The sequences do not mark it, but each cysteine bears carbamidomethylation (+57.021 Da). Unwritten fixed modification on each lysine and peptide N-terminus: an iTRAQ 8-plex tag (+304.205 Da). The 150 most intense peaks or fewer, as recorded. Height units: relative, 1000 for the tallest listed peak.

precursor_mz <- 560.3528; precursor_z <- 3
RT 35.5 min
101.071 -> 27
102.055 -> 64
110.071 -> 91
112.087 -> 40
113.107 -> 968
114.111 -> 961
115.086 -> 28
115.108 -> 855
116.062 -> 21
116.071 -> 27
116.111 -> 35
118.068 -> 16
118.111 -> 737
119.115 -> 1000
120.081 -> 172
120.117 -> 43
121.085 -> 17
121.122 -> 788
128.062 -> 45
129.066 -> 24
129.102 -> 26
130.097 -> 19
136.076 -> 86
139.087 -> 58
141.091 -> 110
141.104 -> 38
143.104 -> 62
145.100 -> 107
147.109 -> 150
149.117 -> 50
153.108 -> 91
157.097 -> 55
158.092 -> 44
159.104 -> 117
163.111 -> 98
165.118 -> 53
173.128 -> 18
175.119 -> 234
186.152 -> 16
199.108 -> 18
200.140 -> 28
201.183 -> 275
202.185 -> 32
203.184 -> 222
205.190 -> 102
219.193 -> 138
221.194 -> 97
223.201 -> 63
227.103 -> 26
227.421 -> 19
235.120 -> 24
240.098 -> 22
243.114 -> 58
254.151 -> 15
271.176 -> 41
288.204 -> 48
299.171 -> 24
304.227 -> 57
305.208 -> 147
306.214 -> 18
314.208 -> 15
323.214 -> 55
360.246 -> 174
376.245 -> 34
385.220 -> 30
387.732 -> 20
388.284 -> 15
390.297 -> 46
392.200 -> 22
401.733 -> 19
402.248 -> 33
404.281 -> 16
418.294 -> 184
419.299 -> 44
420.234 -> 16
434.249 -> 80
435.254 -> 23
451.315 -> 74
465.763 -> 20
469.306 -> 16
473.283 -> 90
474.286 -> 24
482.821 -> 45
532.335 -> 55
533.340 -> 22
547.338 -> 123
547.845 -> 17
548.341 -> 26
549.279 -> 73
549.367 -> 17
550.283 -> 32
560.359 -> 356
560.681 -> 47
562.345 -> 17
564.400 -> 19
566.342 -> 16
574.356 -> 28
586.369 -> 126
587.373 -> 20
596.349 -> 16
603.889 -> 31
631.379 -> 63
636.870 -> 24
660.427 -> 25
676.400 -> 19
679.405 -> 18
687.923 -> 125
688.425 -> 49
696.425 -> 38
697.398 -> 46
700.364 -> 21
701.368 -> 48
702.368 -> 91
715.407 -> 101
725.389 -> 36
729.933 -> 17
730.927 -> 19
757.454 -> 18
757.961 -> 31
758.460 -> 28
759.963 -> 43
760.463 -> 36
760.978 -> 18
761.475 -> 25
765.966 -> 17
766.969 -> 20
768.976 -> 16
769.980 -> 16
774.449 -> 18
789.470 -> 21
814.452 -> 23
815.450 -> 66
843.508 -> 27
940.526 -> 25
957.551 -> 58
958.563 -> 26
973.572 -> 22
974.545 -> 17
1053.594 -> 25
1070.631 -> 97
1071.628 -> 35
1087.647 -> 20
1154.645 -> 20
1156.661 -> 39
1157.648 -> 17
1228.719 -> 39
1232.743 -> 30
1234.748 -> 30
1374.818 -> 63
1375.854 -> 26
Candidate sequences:
* INKELANIR 99%
Modified residues: only the fixed ones
Error: +0.9 ppm
Bonds covered: 8 of 8
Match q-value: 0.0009
Precursor neutral mass: 1678.037 Da
Ion assignments: E immonium at 102.06, R-17 immonium at 112.09, tag reporter at 113.11, tag reporter at 114.11, tag reporter at 115.11, tag reporter at 116.11, tag reporter at 118.11, tag reporter at 119.12, tag reporter at 120.12, tag reporter at 121.12, y1-17 at 158.09, y1 at 175.12, y2-17 at 271.18, y2 at 288.20, int. LAN at 299.17, y3-17 at 385.22, a1 at 390.30, y3 at 402.25, b1 at 418.29, b1 iso1 at 419.30, y4 at 473.28, y4 iso1 at 474.29, b3^2 at 482.82, b2 at 532.34, b2 iso1 at 533.34, b4^2 at 547.34, y7^2 at 574.36, y5 at 586.37, y5 iso1 at 587.37, b5^2 at 603.89, y8^2 at 631.38, b7-17^2 at 687.92, b7-17^2 iso1 at 688.43, b7^2 at 696.43, y6-18 at 697.40, y6 at 715.41, int. NKEL at 789.47, b7-17 at 1374.82

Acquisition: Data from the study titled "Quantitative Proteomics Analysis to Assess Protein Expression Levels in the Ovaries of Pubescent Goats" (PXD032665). The sample comes from Capra hircus. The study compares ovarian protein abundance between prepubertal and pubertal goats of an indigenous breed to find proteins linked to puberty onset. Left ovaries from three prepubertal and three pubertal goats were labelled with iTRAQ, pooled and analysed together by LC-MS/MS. Conditions of this sample: strain: Anhui white goat; material: ovary; itraq mix: prepubertal and pubertal ovaries. The digest was prepared with trypsin. Spectra from Q Exactive HF.